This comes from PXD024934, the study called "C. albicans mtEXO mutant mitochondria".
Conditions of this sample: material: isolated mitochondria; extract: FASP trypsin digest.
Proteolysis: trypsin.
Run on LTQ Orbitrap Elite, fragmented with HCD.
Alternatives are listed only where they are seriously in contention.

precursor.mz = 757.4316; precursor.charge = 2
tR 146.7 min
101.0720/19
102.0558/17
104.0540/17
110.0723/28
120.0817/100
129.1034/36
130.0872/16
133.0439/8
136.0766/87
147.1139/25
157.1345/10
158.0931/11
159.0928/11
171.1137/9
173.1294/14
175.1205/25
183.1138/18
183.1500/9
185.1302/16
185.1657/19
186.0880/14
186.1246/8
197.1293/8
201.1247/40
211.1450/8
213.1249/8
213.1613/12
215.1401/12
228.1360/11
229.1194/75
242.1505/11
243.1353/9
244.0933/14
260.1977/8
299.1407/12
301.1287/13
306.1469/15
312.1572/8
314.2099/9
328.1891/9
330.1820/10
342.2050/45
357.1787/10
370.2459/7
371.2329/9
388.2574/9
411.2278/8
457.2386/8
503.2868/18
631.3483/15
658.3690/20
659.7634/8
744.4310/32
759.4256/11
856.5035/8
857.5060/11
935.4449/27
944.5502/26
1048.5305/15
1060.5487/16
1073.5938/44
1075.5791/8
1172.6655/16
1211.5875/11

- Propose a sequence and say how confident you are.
  LDLVESILQDQIK
Est. probability: 99%

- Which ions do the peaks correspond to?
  [(101.0720, "imm(Q)"), (102.0558, "imm(E)"), (129.1034, "y1-H2O"), (130.0872, "y1-NH3"), (147.1139, "y1"), (201.1247, "a2"), (229.1194, "b2"), (260.1977, "y2"), (314.2099, "a3"), (328.1891, "DLV internal"), (342.2050, "b3"), (357.1787, "LQD internal"), (370.2459, "y3-H2O"), (371.2329, "y3-NH3"), (388.2574, "y3"), (503.2868, "y4"), (631.3483, "y5"), (744.4310, "y6"), (857.5060, "y7"), (944.5502, "y8"), (1073.5938, "y9"), (1172.6655, "y10")]

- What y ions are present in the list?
  y1, y2, y3, y4, y5, y6, y7, y8, y9 and y10.

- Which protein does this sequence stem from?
  26S proteasome regulatory subunit RPN2 (RPN2, Q5A3L0), residues 158 to 170.

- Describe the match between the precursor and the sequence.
  +5.8 ppm, based on a calculated m/z of 757.4272.

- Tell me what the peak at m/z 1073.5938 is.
  The signal at m/z 1073.5938 is annotated y9: the last 9 residues (ESILQDQIK), charge 1+.